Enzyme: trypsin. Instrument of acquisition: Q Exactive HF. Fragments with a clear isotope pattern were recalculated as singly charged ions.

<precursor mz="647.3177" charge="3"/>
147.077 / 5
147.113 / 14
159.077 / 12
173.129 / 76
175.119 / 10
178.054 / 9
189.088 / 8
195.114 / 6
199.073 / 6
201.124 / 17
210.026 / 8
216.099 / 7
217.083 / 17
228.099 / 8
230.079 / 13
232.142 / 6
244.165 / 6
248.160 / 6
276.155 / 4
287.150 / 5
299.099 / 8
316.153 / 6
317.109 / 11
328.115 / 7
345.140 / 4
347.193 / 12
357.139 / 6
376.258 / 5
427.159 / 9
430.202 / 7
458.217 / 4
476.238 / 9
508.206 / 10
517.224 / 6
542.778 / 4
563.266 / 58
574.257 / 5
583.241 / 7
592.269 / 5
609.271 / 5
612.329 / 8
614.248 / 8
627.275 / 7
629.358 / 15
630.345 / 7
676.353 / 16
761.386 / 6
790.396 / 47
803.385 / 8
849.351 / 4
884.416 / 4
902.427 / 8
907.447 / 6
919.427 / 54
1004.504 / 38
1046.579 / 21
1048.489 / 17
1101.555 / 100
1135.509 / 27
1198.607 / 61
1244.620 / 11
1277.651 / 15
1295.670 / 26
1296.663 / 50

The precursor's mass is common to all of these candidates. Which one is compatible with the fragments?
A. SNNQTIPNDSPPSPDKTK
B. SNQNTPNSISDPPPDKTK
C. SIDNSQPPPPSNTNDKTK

It is C, SIDNSQPPPPSNTNDKTK. Matched b and y ions: 3 for A, 3 for B and 12 for C.

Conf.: 99%
Ions assigned: 147.11 -> y1; 173.13 -> a2; 195.11 -> internal PP; 201.12 -> b2; 216.10 -> internal SQ; 230.08 -> internal DN; 248.16 -> y2; 299.10 -> internal DNS-H2O; 316.15 -> b3; 317.11 -> internal DNS; 376.26 -> y3; 430.20 -> b4; 517.22 -> b5; 627.28 -> b6-H2O; 803.39 -> y7-NH3; 907.45 -> y8; 919.43 -> b9-NH3; 1004.50 -> y9; 1101.56 -> y10; 1198.61 -> y11; 1277.65 -> y12-H2O; 1295.67 -> y12